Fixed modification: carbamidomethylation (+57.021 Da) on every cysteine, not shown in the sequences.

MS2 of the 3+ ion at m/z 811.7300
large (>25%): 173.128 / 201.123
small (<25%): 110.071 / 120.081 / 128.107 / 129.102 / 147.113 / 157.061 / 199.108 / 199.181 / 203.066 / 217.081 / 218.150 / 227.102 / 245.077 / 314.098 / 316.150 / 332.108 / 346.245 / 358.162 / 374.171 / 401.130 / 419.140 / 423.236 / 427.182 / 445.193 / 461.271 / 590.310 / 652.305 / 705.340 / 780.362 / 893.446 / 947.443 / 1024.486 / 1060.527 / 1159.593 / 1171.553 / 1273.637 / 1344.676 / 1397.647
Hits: {"SLSDESLDELANVLNQDEDKAK": 0.99}
Molecular formula: C100H165N27O43
Calculated monoisotopic mass: 2432.1555 Da
Precursor error: +5.2 ppm
Matched intensity: 70%
Bond coverage: 12 of 21
Taxon: Neurospora crassa
Stretches of unproven order: S1-L2, S3-L10, N15-Q16
Annotated peaks: 129.102 y1-H2O, 147.113 y1, 173.128 a2, 201.123 b2, 203.066 internal-SD, 217.081 internal-ES, 218.150 y2, 245.077 internal-DE, 314.098 internal-SDE-H2O, 316.150 internal-LSD, 332.108 internal-SDE, 346.245 y3, 358.162 internal-LDE, 419.140 internal-SDES, 445.193 internal-LSDE, 461.271 y4, 590.310 y5, 705.340 y6, 947.443 y8, 1060.527 y9, 1159.593 y10, 1273.637 y11, 1344.676 y12

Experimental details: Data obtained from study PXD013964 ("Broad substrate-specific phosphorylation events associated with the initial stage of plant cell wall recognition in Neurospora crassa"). organism=Neurospora crassa. Sample details: strain: FGSC 2489; genotype: wild type; medium: Vogel's salts, pre-grown on 2% sucrose; treatment: glucomannodextrins; dose: 2 mM; time: 2 minute. Proteins were subjected to digestion with trypsin. Measurements were performed with Q Exactive as the instrument.